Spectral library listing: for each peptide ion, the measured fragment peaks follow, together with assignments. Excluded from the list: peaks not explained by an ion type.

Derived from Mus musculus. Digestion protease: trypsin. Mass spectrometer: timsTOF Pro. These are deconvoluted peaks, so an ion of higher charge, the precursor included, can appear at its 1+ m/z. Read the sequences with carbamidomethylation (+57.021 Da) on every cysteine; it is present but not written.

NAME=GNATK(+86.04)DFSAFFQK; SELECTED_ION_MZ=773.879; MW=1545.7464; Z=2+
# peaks
243.106	0.010 b3
275.169	0.012 y2
344.156	0.020 b4
422.238	0.063 y3
431.212	0.011 TK(+86.04)D internal
530.291	0.013 a5
540.276	0.082 b5-H2O
558.287	0.064 b5
569.306	0.086 y4
640.344	0.087 y5
655.297	0.013 b6-H2O
656.286	0.012 b6-NH3
673.312	0.045 b6
727.375	0.180 y6
802.371	0.019 b7-H2O
803.360	0.027 b7-NH3
820.384	0.042 b7
874.446	0.135 y7
890.389	0.017 b8-NH3
907.416	0.025 b8
960.441	0.012 b9-H2O
961.432	0.024 b9-NH3
978.456	0.021 b9
989.470	0.320 y8
1107.509	0.024 b10-H2O
1125.524	0.038 b10
1185.585	0.011 y9-H2O
1203.602	0.165 y9
1272.592	0.021 b11
1304.649	0.216 y10
1357.681	0.031 y11-H2O
1375.687	0.111 y11
1471.702	0.012 y12-H2O
1489.729	0.020 y12
1546.750	1.000 parent
Match confidence: very likely